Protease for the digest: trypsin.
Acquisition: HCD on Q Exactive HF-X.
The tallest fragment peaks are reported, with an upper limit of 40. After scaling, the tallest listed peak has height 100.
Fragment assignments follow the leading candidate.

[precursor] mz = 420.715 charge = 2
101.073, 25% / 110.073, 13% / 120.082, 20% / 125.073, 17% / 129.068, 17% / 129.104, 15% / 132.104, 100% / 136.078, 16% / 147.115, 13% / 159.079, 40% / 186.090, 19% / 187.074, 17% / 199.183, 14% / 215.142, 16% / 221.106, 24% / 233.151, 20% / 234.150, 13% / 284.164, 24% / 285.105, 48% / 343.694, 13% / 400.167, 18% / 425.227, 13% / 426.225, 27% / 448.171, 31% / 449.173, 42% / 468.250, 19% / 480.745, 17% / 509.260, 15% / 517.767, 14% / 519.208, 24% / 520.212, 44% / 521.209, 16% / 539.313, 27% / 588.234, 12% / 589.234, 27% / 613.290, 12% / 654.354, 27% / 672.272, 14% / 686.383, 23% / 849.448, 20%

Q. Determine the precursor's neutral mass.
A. 839.415 Da, found by subtracting 1.00728 from the m/z and multiplying the difference by 2.

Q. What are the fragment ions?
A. 159.079 (a2); 654.354 (y6); 284.164 (y5^2); 120.082 (imm(F)); 468.250 (y4); 187.074 (b2); 129.104 (y1-H2O); 147.115 (y1); 234.150 (y2)

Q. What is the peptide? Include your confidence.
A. {"DASVSFSK": 0.98}

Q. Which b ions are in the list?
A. b2.

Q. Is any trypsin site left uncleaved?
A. Missed cleavages: none.

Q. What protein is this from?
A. Protein DltD (dltD, A0A9Q3XTT1, Leuconostoc gasicomitatum), residues 40 to 47; it is shared, with other genes numbering 1.

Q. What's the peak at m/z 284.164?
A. That peak, m/z 284.164, is y5^2: the last 5 residues (VSFSK), charge 2+.